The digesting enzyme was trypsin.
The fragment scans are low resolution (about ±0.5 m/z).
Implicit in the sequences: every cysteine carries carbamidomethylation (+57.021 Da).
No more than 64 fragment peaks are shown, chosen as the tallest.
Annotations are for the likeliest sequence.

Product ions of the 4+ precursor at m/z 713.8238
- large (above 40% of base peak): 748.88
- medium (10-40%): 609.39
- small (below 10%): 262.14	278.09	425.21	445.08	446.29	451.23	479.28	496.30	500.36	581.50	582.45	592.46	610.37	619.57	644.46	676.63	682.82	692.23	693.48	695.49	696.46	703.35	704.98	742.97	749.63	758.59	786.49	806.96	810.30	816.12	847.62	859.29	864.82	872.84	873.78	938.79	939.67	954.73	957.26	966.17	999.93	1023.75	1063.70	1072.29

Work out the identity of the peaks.
y5: 644.46
y12++: 758.59
y13++ +D: 816.12
y14++ +N: 872.84
y14+++: 582.45
y15++ +W: 966.17
y16++ +D: 1023.75
y16+++: 682.82
y17++ +P: 1072.29
y18+++ +T: 748.88
b5: 609.39
y13-H2O++: 806.96
b5 13C: 610.37

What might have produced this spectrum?
YNFAITPDWNDYDTFVDMK[Label:13C(6)15N(2)]EHGR[Label:13C(6)15N(4)]
Estimated confidence: near certain, 99%
Competing matches: none